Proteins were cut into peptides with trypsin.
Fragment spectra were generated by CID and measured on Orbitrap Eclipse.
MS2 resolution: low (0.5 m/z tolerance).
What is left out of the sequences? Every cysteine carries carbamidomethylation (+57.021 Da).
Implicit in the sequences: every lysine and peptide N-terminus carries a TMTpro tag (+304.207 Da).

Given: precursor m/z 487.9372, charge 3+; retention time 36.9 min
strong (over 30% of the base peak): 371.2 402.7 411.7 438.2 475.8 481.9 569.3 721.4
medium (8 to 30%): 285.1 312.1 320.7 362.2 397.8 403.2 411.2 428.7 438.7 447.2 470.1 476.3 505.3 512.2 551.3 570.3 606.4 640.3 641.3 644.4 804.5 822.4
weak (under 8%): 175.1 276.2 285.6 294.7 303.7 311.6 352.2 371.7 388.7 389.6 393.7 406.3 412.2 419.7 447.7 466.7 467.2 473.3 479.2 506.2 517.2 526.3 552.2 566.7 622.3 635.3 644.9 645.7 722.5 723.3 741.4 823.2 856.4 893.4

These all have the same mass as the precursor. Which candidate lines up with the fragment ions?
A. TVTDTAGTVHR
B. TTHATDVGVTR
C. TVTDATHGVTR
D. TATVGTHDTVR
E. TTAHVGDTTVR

Answer: A, TVTDTAGTVHR. b and y ions with a match: 20 for A, 5 for B, 15 for C, 4 for D and 4 for E.

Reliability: 99%
Annotated peaks:
- y1, 175.1
- y5²⁺, 285.1
- y2, 312.1
- y6²⁺, 320.7
- y7-H2O²⁺, 362.2
- y7²⁺, 371.2
- b5-H2O²⁺, 402.7
- b1, 406.3
- y3, 411.2
- b5²⁺, 411.7
- y8²⁺, 428.7
- b6-H2O²⁺, 438.2
- b6²⁺, 447.2
- b7²⁺, 475.8
- y9²⁺, 479.2
- p-H2O³⁺, 481.9
- b2, 505.3
- b2 iso1, 506.2
- y4, 512.2
- b8²⁺, 526.3
- y5-H2O, 551.3
- y5-H2O iso1, 552.2
- y5, 569.3
- y5 iso1, 570.3
- b3, 606.4
- y6-H2O, 622.3
- y6, 640.3
- y6 iso1, 641.3
- b10²⁺, 644.4
- b4, 721.4
- b4 iso1, 722.5
- y7, 741.4
- b5-H2O, 804.5
- b5, 822.4
- y8, 856.4